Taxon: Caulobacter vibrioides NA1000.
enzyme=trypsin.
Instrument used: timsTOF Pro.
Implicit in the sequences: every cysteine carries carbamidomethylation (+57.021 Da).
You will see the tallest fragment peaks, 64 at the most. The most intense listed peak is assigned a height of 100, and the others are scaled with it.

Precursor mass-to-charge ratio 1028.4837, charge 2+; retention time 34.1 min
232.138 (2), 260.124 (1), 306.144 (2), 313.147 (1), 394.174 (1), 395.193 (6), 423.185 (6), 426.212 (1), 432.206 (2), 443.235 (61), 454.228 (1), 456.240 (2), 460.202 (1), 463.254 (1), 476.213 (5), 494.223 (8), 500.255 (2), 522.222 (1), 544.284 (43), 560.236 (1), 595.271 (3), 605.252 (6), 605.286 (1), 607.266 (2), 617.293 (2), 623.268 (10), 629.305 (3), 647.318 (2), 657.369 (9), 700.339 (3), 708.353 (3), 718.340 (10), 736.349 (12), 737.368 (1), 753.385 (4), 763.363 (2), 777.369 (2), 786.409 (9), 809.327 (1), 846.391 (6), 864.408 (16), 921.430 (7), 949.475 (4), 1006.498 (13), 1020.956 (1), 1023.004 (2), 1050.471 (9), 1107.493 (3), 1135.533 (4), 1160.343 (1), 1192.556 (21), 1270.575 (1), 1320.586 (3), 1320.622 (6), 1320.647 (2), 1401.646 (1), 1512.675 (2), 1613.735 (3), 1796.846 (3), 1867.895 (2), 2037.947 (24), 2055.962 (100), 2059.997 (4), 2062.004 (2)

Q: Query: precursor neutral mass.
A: The m/z less the proton mass (1.00728), all multiplied by 2, is 2054.953 Da.

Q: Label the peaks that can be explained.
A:
232.138 → y2
443.235 → y4
544.284 → y5
657.369 → y6
786.409 → y7
949.475 → y8
1006.498 → y9
1135.533 → y10
1192.556 → y11
1320.622 → y12
1796.846 → y16
1867.895 → y17
260.124 → b3
423.185 → b4
494.223 → b5
623.268 → b6
736.349 → b7
864.408 → b8
921.430 → b9
1050.471 → b10
1107.493 → b11
1270.575 → b12
1512.675 → b14
1613.735 → b15
426.212 → y4-17
708.353 → y13-18(2+)
476.213 → b5-18
605.252 → b6-18
718.340 → b7-18
846.391 → b8-18
395.193 → a4
595.271 → a6
2055.962 → parent
306.144 → internal-AYA

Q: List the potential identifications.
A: TSAYAELQGEGYEITPNGR
How sure: 0.99
Alternative assignments: none close

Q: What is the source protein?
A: Stalk-specific protein X (stpX, A0A0H3C927), residues 260 to 278.

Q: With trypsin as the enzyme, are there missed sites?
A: None.

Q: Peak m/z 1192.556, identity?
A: For m/z 1192.556, the assignment is y11: the last 11 residues (GEGYEITPNGR), charge 1+.